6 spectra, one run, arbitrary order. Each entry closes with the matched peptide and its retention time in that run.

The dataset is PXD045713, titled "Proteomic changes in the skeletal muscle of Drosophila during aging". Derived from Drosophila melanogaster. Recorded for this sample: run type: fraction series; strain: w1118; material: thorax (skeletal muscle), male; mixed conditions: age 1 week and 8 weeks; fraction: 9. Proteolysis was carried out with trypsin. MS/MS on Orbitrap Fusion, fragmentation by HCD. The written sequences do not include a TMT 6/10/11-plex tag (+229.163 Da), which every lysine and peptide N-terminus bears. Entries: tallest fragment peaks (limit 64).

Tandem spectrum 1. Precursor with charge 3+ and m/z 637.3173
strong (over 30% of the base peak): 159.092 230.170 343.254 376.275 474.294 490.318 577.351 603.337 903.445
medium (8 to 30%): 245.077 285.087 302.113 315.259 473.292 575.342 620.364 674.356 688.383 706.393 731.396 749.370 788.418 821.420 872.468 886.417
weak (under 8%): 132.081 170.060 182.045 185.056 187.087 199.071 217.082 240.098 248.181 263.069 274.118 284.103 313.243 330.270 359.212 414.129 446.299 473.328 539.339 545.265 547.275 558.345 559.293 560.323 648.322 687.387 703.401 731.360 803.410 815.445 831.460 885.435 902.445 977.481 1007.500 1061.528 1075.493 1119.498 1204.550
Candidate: LMEQGDWDESNK
Conf.: 0.99
Explained peaks: y1 at 376.275, y2 at 490.318, y3 at 577.351, y4 at 706.393, y5 at 821.420, y6 at 1007.500, b1 at 343.254, b2 at 474.294, b3 at 603.337, b4 at 731.396, b5 at 788.418, b6 at 903.445, b8 at 1204.550, y2-NH3 at 473.292, y3-NH3 at 560.323, y4-H2O at 688.383, y5-H2O at 803.410, b6-H2O at 885.435, b6-NH3 at 886.417, a1 at 315.259, a2 at 446.299, a3 at 575.342, a4 at 703.401, internal ES-H2O at 199.071, internal ES at 217.082, internal DE at 245.077, internal DW-CO at 274.118, internal DW at 302.113, immonium W at 159.092, whole tag at 230.170
Retention time: 59.8 min

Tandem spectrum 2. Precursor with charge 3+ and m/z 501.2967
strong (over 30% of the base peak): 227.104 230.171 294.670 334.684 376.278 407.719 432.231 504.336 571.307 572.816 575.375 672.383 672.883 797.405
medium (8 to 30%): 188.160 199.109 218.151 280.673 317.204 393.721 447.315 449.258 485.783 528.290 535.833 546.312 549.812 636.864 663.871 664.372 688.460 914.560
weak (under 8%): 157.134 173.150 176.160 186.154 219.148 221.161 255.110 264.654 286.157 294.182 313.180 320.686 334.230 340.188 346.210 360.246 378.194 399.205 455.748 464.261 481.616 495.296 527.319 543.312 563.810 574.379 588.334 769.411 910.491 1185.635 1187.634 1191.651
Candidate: SDRPELAGAK
Conf.: 0.99
Explained peaks: y1 at 376.278, y2 at 447.315, y3 at 504.336, y4 at 575.375, y5 at 688.460, y7 at 914.560, y8++ at 535.833, b1 at 317.204, b2 at 432.231, b3 at 588.334, b3++ at 294.670, b5++ at 407.719, b6++ at 464.261, b8++ at 528.290, b9++ at 563.810, y8-NH3++ at 527.319, b3-NH3 at 571.307, b3-NH3++ at 286.157, b4-NH3++ at 334.684, b5-NH3 at 797.405, b5-NH3++ at 399.205, b6-NH3 at 910.491, b6-NH3++ at 455.748, precursor-H2O+++ at 495.296, internal PE-CO at 199.109, internal PE at 227.104, internal PEL at 340.188, whole tag at 230.171
Retention time: 31.3 min

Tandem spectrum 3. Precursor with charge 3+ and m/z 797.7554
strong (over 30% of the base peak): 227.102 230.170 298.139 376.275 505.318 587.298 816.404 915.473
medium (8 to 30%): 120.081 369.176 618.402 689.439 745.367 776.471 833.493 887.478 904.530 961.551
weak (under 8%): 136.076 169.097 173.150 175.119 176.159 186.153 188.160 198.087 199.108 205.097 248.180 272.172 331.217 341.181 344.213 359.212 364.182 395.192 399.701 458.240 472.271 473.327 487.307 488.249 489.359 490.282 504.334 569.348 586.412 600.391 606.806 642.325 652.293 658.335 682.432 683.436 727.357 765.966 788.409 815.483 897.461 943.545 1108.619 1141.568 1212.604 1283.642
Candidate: NQDASAVPEAAFGAGSAIEK
Conf.: 0.99
Explained peaks: y1 at 376.275, y2 at 505.318, y3 at 618.402, y4 at 689.439, y5 at 776.471, y6 at 833.493, y7 at 904.530, y8 at 961.551, y9 at 1108.619, b1 at 344.213, b2 at 472.271, b3 at 587.298, b4 at 658.335, b5 at 745.367, b6 at 816.404, b7 at 915.473, b9 at 1141.568, b10 at 1212.604, b11 at 1283.642, y2-H2O at 487.307, y3-H2O at 600.391, y6-H2O at 815.483, y8-H2O at 943.545, b5-H2O at 727.357, b7-H2O at 897.461, a6 at 788.409, a7 at 887.478, internal PE-CO at 199.108, internal FG at 205.097, internal PE at 227.102, internal PEA at 298.139, internal PEAA at 369.176, immonium F at 120.081, whole tag at 230.170
Retention time: 75.9 min

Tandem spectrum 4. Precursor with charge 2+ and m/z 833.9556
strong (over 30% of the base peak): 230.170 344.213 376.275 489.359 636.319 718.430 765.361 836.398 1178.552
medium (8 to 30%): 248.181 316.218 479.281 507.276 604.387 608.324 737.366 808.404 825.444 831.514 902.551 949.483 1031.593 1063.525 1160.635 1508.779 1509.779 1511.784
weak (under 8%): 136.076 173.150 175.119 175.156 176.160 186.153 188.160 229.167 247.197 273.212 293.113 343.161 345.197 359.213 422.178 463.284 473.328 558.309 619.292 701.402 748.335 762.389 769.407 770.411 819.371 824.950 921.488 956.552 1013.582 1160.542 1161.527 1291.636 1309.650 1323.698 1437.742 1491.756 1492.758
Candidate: NYEEAINDLK
Conf.: 0.99
Explained peaks: y1 at 376.275, y2 at 489.359, y3 at 604.387, y4 at 718.430, y5 at 831.514, y6 at 902.551, y7 at 1031.593, y8 at 1160.635, y9 at 1323.698, b1 at 344.213, b2 at 507.276, b3 at 636.319, b4 at 765.361, b5 at 836.398, b6 at 949.483, b7 at 1063.525, b8 at 1178.552, b9 at 1291.636, y4-NH3 at 701.402, y7-H2O at 1013.582, b3-NH3 at 619.292, b4-NH3 at 748.335, b5-NH3 at 819.371, b8-H2O at 1160.542, b8-NH3 at 1161.527, a1 at 316.218, a2 at 479.281, a3 at 608.324, a4 at 737.366, a5 at 808.404, a6 at 921.488, precursor-H2O++ at 824.950, precursor-NH3++ at 825.444, internal YE at 293.113, internal IND at 343.161, immonium Y at 136.076, whole tag at 230.170
Retention time: 68.8 min

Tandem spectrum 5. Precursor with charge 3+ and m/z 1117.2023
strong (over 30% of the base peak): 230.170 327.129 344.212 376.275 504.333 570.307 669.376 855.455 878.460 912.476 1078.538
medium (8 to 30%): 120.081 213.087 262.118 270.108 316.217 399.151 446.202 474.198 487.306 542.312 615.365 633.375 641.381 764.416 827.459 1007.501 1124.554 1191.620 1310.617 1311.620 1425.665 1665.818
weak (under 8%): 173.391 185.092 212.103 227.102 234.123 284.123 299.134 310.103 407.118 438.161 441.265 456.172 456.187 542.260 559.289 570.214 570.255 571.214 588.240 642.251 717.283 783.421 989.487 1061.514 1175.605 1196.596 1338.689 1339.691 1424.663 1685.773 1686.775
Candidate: NPEVWGPDADNFNPDNFLAENMEQK
Conf.: 0.99
Explained peaks: y1 at 376.275, y2 at 504.333, y3 at 633.375, y4 at 764.416, y5 at 878.460, y6 at 1007.501, y7 at 1078.538, y8 at 1191.620, y9 at 1338.689, b1 at 344.212, b2 at 441.265, b3 at 570.307, b4 at 669.376, b5 at 855.455, b6 at 912.476, b8 at 1124.554, b10 at 1310.617, b11 at 1424.663, b13 at 1685.773, y2-NH3 at 487.306, y3-H2O at 615.365, y6-H2O at 989.487, y7-NH3 at 1061.514, a1 at 316.217, a3 at 542.312, a4 at 641.381, a5 at 827.459, internal PD-CO at 185.092, internal NP at 212.103, internal PD at 213.087, internal PE at 227.102, internal NF-CO at 234.123, internal NF at 262.118, internal GPD at 270.108, internal PDA at 284.123, internal NPD at 327.129, internal PDAD at 399.151, internal WGPD at 456.187, internal FNPD at 474.198, immonium F at 120.081, whole tag at 230.170, b10 isotope at 1311.620, y9 isotope at 1339.691, b11 isotope at 1425.665
Retention time: 119.5 min

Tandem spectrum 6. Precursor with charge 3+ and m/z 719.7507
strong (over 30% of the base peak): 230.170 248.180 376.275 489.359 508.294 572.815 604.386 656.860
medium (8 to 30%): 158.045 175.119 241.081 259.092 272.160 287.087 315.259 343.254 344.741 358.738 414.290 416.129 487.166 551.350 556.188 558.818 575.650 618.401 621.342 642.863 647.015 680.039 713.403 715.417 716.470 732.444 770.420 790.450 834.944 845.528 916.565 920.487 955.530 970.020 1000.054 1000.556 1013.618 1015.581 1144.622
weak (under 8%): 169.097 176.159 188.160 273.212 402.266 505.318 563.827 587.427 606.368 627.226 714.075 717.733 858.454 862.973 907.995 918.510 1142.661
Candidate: KEPSDEPALQDIK
Conf.: 0.99
Explained peaks: y1 at 376.275, y2 at 489.359, y3 at 604.386, y4 at 732.444, y5 at 845.528, y6 at 916.565, y7 at 1013.618, y8 at 1142.661, b1 at 587.427, b2 at 716.470, b2++ at 358.738, b5 at 1015.581, b5++ at 508.294, b6 at 1144.622, b6++ at 572.815, b7++ at 621.342, b8++ at 656.860, b9++ at 713.403, b11++ at 834.944, y4-NH3 at 715.417, precursor-NH3+++ at 714.075, internal PA at 169.097, whole tag at 230.170
Retention time: 54.2 min